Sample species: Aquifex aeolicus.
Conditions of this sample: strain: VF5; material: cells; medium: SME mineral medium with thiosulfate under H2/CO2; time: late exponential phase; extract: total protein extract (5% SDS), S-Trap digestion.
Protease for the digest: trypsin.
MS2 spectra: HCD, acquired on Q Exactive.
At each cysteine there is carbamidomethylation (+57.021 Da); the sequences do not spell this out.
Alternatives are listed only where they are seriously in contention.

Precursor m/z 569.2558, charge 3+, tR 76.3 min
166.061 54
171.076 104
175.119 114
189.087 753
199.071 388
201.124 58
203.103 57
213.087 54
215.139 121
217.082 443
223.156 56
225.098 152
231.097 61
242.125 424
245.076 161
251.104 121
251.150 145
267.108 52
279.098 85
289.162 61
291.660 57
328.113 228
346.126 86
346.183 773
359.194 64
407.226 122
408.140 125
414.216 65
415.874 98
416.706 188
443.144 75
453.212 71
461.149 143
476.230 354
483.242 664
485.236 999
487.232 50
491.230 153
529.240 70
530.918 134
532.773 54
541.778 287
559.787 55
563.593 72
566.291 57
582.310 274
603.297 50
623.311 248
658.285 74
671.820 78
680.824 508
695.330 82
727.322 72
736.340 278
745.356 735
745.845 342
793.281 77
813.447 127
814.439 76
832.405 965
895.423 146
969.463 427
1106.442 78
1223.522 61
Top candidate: DTEDYLHSYVHGGGR
Certainty: very strong
Molecular formula: C73H104N22O26
Calculated monoisotopic mass: 1704.7492 Da
Precursor error: -2.1 ppm
Matched intensity: 78%
Backbone bonds with an ion: 12 of 14
Protein match: Elongation factor Ts (tsf, O66930)
Position in protein: 156-170
Taxon: Aquifex aeolicus
Observed mass: 1704.746 Da
Order not fixed by the main ion series: S8-Y9
Ions assigned:
m/z 175.119: y1
m/z 289.162: y3
m/z 346.183: y4
m/z 483.242: y5
m/z 242.125: y5(2+)
m/z 582.310: y6
m/z 291.660: y6(2+)
m/z 832.405: y8
m/z 416.706: y8(2+)
m/z 969.463: y9
m/z 485.236: y9(2+)
m/z 541.778: y10(2+)
m/z 623.311: y11(2+)
m/z 680.824: y12(2+)
m/z 530.918: y14(3+)
m/z 217.082: b2
m/z 346.126: b3
m/z 461.149: b4
m/z 1223.522: b10
m/z 476.230: y9-18(2+)
m/z 532.773: y10-18(2+)
m/z 671.820: y12-18(2+)
m/z 736.340: y13-18(2+)
m/z 199.071: b2-18
m/z 328.113: b3-18
m/z 443.144: b4-18
m/z 1106.442: b9-18
m/z 189.087: a2
m/z 203.103: int(TE-28)
m/z 213.087: int(TE-18)
m/z 223.156: int(LH-28)
m/z 225.098: int(HS)
m/z 231.097: int(TE)
m/z 245.076: int(ED)
m/z 251.104: int(SY)
m/z 251.150: int(LH)
m/z 279.098: int(DY)
m/z 408.140: int(EDY)
m/z 414.216: int(YLH)
m/z 487.232: int(HSYV)
m/z 529.240: int(DYLH)